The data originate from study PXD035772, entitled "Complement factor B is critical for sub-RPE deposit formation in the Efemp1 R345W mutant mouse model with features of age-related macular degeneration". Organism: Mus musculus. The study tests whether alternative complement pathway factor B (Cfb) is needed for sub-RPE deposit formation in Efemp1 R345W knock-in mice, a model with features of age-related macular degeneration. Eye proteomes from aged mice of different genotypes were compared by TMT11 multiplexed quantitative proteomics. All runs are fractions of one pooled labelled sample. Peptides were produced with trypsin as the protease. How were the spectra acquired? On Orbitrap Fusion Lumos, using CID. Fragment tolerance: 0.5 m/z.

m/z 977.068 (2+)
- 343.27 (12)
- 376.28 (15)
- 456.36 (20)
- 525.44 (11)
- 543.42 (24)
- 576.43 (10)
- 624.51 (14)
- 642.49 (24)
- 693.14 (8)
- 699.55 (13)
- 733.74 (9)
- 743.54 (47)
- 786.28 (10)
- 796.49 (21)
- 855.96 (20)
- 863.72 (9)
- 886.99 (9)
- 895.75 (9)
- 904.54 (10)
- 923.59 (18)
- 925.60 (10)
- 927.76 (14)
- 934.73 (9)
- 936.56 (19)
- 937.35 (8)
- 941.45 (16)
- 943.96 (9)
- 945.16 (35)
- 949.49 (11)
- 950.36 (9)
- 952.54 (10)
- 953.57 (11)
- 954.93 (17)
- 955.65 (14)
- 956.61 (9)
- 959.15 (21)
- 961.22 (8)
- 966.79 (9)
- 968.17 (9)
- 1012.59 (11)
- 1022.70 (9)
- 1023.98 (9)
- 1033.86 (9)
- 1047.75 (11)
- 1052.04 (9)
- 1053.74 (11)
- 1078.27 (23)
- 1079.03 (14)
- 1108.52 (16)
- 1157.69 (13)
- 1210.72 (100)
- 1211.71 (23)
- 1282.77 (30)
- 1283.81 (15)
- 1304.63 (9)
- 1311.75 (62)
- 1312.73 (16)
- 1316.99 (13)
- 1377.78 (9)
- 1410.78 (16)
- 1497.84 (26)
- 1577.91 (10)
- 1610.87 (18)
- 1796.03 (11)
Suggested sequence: (tmt)-LLSVTPTSEGYSIK(tmt)
ID confidence: 0.99
PTMs: a TMT 6/10/11-plex tag on the N-terminus and a TMT 6/10/11-plex tag on K14
Chemical formula: C83[13C]8H151N17[15N]2O27
Theoretical neutral mass: 1952.1236 Da
Intensity explained: 51%
Cleavages seen: 10 of 13
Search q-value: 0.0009
Neutral mass: 1952.121 Da
Residues whose order the peaks leave open: P6-T7, G10-Y11, S12-I13
Interpreted peaks: b1 at 343.27, y1 at 376.28, b2 at 456.36, b3-H2O at 525.44, b3 at 543.42, y3 at 576.43, b4-H2O at 624.51, b4 at 642.49, b5 at 743.54, y5 at 796.49, b7-H2O at 923.59, y6 at 925.60, precursor-H2O^2 at 968.17, y7 at 1012.59, b9 at 1157.69, y9 at 1210.72, y9 13C at 1211.71, y10 at 1311.75, y10 13C at 1312.73, b11 at 1377.78, y11 at 1410.78, y12 at 1497.84, b13 at 1577.91, y13 at 1610.87